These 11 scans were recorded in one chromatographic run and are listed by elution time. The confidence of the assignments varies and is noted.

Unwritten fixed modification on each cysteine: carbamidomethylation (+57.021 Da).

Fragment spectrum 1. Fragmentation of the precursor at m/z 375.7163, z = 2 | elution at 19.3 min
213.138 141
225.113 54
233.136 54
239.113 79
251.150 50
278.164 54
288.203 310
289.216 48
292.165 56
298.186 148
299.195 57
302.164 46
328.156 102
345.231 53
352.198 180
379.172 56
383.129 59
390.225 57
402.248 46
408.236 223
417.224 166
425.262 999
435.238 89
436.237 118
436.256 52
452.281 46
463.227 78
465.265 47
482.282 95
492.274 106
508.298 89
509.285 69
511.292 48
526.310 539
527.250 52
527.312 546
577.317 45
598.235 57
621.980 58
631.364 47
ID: GYKGGIR
Conf.: weak, 50%
Other possibilities: none of these, weak, 50%
Peak assignments:
- y2, 288.203
- a5, 435.238
- b5, 463.227
- y3, 345.231
- y4, 402.248

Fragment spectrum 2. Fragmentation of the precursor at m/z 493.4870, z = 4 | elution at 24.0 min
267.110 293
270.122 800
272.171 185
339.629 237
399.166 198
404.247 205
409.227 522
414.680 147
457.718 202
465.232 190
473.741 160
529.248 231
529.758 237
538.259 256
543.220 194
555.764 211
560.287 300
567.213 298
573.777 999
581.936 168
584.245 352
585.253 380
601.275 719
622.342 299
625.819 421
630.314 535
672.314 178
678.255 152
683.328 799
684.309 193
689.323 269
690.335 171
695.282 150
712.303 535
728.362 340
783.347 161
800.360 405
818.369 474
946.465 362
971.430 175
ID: unidentified

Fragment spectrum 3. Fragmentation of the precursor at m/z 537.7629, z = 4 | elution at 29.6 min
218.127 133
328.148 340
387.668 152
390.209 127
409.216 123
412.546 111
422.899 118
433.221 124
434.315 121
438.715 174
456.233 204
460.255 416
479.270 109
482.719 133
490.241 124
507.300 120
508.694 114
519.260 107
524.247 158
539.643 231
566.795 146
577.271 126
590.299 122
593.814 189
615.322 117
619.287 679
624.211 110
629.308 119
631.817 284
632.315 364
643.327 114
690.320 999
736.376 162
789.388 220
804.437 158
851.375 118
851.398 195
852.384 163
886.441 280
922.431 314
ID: none found

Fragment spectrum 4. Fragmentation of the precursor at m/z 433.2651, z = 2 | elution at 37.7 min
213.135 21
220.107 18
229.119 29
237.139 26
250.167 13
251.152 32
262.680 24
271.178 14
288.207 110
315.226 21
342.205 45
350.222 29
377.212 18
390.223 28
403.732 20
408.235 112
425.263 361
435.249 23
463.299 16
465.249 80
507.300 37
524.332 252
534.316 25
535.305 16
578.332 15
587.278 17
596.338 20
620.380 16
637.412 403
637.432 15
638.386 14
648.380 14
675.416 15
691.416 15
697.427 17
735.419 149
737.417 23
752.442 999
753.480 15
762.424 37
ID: IDLVHLR
Conf.: strong, 95%
Other possibilities: none in contention
Chemical formula: C39H68N12O10; Calculated monoisotopic mass: 864.5181 Da; Cleavages seen: 6 of 6
Peak assignments:
- y6, 752.442
- y5, 637.412
- y3, 425.263
- y4, 524.332
- y6-NH3, 735.419
- y3-NH3, 408.235
- y2, 288.207
- internal DLVH, 465.249
- b3, 342.205
- y4-NH3, 507.300
- internal HL, 251.152
- internal LVH, 350.222
- b2, 229.119
- b5, 578.332
- b6, 691.416
- y2-NH3, 271.178

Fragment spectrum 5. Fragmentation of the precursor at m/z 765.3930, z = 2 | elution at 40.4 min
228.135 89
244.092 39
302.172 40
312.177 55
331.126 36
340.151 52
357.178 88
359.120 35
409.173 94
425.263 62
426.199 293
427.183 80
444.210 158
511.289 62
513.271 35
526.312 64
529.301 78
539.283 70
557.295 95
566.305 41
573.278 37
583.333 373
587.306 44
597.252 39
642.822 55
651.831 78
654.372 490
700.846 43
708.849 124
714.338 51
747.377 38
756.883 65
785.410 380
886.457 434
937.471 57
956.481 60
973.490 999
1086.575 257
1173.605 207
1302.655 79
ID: unassigned

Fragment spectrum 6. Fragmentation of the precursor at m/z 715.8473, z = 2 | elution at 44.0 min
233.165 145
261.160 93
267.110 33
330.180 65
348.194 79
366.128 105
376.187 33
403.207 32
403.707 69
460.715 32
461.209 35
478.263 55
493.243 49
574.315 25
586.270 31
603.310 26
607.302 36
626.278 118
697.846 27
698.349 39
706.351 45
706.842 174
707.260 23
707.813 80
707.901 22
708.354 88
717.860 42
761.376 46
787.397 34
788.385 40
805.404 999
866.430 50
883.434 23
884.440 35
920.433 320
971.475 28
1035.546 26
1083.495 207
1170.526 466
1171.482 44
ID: unidentified

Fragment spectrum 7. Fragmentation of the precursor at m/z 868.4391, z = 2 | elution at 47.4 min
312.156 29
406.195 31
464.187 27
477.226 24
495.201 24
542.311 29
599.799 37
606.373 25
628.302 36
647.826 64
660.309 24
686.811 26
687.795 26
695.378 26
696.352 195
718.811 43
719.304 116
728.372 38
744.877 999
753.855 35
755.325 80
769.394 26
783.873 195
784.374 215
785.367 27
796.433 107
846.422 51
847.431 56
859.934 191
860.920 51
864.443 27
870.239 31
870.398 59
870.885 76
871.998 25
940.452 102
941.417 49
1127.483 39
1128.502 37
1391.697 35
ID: no peptide assigned

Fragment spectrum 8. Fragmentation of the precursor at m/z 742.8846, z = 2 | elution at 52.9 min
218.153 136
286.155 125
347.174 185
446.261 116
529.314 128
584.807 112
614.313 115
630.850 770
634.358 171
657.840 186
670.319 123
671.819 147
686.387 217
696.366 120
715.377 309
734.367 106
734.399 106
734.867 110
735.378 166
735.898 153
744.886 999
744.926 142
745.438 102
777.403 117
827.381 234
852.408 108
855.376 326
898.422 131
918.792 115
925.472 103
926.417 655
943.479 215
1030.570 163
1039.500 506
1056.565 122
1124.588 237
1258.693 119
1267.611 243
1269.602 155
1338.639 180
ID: REWYGYALIDAK
Conf.: moderate, 75%
Other possibilities: none of these, very weak, 25%
Peak assignments:
- b7, 926.417
- b8, 1039.500
- b6, 855.376
- b10, 1267.611
- a6, 827.381
- b11, 1338.639
- y2, 218.153
- a7, 898.422
- b2, 286.155
- y4, 446.261
- prec-NH3^2 13C, 734.867
- prec-NH3^2, 734.367
Probably mixed in: IVSVEKHPDADSLYVEQIDLGEEKPR [z=4] - y4 529.314, y6 715.377, y8 943.479, y9 1056.565

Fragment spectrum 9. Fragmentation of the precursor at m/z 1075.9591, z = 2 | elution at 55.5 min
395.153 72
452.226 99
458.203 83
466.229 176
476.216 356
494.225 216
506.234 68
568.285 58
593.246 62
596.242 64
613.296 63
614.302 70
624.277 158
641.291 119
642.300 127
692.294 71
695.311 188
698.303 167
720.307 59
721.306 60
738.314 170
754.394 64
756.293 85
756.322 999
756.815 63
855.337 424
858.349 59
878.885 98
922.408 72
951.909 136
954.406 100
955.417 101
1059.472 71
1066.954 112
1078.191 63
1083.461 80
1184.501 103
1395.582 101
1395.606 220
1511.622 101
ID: no peptide assigned

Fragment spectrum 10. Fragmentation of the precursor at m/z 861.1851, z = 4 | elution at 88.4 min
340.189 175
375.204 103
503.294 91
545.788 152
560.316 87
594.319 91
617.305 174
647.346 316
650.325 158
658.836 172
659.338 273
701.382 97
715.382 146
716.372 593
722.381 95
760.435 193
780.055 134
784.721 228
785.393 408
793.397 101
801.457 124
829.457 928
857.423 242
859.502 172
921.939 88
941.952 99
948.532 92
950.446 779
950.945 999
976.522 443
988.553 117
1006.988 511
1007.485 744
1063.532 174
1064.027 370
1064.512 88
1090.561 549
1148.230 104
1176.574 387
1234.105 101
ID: YRAPEVLFNPELIGEECEGIHEVLSGSIQR
Conf.: very strong, 98%
Other possibilities: none in contention
Chemical formula: C151H237N41O49S; Calculated monoisotopic mass: 3440.7035 Da; Cleavages seen: 17 of 29
Peak assignments:
- y17^2 13C, 950.945
- b7, 829.457
- y17^2, 950.446
- y18^2 13C, 1007.485
- b6, 716.372
- b9, 1090.561
- y18^2, 1006.988
- b8, 976.522
- y21^2, 1176.574
- y19^2 13C, 1064.027
- y6, 647.346
- b11^2 13C, 659.338
- y15^2, 857.423
- y21^3, 784.721
- y7, 760.435
- internal PEL, 340.189
- y19^2, 1063.532
- b5, 617.305
- b11^2, 658.836
- y8, 859.502
- b11-NH3^2, 650.325
- b9^2, 545.788
- b12^2, 715.382
- a7, 801.457
- y9, 988.553
- internal LFN, 375.204
- a8, 948.532
- b10^2, 594.319
- y4, 503.294
- y16^2, 921.939
- y5, 560.316

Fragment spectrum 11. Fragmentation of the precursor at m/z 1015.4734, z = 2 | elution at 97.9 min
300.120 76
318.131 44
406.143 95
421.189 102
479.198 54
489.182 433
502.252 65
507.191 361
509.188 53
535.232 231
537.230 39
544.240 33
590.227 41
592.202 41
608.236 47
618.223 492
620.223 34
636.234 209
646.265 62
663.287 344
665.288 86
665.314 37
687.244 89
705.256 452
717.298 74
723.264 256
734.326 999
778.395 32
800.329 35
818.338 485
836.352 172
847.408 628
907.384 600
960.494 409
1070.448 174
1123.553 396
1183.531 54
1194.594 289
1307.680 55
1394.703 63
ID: unknown

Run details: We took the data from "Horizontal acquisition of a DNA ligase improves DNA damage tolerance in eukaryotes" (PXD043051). The biological material was derived from Adineta vaga. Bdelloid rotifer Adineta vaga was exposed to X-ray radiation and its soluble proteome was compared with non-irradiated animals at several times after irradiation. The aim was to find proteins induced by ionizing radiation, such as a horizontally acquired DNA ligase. Conditions of this sample: material: whole animal soluble protein extract. Digestion was done with trypsin. The mass spectrometer was timsTOF Pro.